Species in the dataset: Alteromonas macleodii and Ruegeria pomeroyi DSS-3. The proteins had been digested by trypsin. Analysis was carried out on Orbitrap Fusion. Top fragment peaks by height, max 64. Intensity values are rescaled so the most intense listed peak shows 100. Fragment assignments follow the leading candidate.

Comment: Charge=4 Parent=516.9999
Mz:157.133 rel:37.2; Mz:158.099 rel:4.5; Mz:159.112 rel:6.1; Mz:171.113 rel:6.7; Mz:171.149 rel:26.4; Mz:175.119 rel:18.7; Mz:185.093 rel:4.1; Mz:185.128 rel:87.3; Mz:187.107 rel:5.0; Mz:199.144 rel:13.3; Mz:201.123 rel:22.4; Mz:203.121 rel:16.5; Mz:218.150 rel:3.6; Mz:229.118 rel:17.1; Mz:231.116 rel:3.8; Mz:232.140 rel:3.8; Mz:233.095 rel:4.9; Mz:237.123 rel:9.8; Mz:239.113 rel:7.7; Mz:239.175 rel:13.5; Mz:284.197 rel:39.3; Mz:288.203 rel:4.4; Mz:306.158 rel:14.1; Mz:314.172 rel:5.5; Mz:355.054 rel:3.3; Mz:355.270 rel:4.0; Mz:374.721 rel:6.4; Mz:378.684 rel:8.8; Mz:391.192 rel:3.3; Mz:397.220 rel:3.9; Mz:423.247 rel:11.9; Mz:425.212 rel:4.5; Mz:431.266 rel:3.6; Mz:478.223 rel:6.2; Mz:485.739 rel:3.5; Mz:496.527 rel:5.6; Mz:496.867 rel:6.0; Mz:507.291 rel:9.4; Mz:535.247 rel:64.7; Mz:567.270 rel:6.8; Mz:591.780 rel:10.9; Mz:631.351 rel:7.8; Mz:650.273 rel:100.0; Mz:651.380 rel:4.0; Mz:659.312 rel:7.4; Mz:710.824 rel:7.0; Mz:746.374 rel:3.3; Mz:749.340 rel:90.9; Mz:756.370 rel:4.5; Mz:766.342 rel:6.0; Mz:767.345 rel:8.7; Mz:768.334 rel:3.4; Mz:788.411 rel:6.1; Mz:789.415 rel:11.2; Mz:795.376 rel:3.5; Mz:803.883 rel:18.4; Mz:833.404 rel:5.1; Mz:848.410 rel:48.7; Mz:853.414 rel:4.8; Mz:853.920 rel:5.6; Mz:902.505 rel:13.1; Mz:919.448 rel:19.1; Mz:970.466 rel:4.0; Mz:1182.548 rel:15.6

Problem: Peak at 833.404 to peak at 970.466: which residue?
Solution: Gap 137.062: histidine (H), residue mass 137.059.

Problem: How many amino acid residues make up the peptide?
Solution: Number of residues: 18.

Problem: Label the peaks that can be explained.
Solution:
175.119: y1 +R
631.351: y5
833.404: y7 +SD
970.466: y8 +H
485.739: y8(2+)
1182.548: y10 +PD
591.780: y10(2+)
710.824: y12(2+) +TH
803.883: y14(2+) +SV
853.414: y15(2+) +V
229.118: b2 +VE
746.374: b7
201.123: a2
853.920: y15(2+)+i

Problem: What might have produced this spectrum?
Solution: VEMVSVTHPDHSDAEQKR (near certain)
Likely co-fragmented peptide: LAVVDGSSER, charge 2, m/z 516.77; its peaks: b2 185.128, b3 284.197, y3 391.192, y4 478.223, y5 535.247, y6 650.273, y7 749.340, y8 848.410, y9 919.448